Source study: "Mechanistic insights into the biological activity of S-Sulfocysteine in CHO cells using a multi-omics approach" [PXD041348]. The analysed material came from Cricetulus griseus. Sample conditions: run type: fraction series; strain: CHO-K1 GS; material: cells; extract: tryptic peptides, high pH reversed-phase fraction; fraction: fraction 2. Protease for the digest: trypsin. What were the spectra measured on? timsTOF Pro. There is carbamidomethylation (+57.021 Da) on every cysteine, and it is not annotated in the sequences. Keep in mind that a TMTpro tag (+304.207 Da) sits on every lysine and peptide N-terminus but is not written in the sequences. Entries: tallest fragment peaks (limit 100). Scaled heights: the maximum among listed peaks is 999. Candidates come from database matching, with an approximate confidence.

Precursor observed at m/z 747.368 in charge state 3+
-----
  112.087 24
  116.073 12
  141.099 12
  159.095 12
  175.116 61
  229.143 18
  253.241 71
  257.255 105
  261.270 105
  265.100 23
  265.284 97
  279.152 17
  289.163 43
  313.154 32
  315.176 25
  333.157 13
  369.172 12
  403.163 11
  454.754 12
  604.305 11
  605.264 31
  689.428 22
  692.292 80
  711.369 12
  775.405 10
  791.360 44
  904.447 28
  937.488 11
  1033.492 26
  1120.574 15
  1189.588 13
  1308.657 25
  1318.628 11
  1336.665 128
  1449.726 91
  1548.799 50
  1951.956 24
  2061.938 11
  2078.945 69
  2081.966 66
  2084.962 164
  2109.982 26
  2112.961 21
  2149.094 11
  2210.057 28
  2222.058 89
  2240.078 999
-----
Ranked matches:
#1 RLDCSPSSELVSGGSDNR	99%
Explained intensity: 61% | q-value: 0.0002
Peaks accounted for:
y1: 175.116
y2: 289.163
y6: 605.264
y7: 692.292
y8: 791.360
y9: 904.447
y10: 1033.492
b3: 689.428
b7: 1120.574
b8^2: 604.305
b9: 1336.665
b10: 1449.726
b11: 1548.799
b16: 1951.956
b8-18: 1189.588
b9-18: 1318.628
a9: 1308.657
precursor: 2240.078
R-17 immonium: 112.087